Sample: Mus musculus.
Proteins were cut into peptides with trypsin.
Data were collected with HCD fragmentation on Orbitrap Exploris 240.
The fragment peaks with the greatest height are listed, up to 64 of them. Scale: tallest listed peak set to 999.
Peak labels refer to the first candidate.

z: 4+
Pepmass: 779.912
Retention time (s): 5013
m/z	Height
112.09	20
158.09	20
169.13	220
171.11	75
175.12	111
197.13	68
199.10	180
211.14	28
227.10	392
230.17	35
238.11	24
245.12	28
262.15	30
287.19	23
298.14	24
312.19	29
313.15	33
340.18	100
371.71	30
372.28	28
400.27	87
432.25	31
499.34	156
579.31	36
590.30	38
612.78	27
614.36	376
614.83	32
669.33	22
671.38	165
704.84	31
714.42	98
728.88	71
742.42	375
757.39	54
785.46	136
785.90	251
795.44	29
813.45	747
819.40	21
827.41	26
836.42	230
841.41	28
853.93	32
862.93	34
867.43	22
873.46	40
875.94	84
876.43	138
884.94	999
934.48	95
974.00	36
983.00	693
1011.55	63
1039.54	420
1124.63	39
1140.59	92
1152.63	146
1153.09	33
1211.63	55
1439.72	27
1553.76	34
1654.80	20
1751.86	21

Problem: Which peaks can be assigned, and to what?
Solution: 175.12 (y1), 262.15 (y2), 432.25 (y4), 873.46 (y8), 579.31 (y11^2), 614.83 (y12^2), 728.88 (y14^2), 757.39 (y15^2), 785.90 (y16^2), 836.42 (y17^2), 884.94 (y18^2), 590.30 (y18^3), 934.48 (y19^2), 983.00 (y20^2), 287.19 (b1), 400.27 (b2), 499.34 (b3), 614.36 (b4), 671.38 (b5), 742.42 (b6), 813.45 (b7), 1039.54 (b9), 1152.63 (b10), 158.09 (y1-NH3), 245.12 (y2-NH3), 1011.55 (y9-H2O), 1140.59 (y11-NH3), 1211.63 (y12-NH3), 1439.72 (y14-NH3), 1553.76 (y16-NH3), 1654.80 (y17-NH3), 827.41 (y17-H2O^2), 1751.86 (y18-NH3), 875.94 (y18-H2O^2), 876.43 (y18-NH3^2), 974.00 (y20-H2O^2), 795.44 (b7-H2O), 372.28 (a2), 714.42 (a6), 785.46 (a7), 1124.63 (a10), 169.13 (internal PV-CO), 171.11 (internal AV), 197.13 (internal PV), 199.10 (internal PT), 211.14 (internal LP), 227.10 (internal PE), 298.14 (internal APE), 313.15 (internal PTGG), 340.18 (internal PEL), 112.09 (imm(R-NH3)), 230.17 (tag ion)

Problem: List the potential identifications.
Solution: [TMT6plex]-GIVN[Deamidated]GAAPELPVPTGGPMAGAREQALAVSR
Confidence: 99%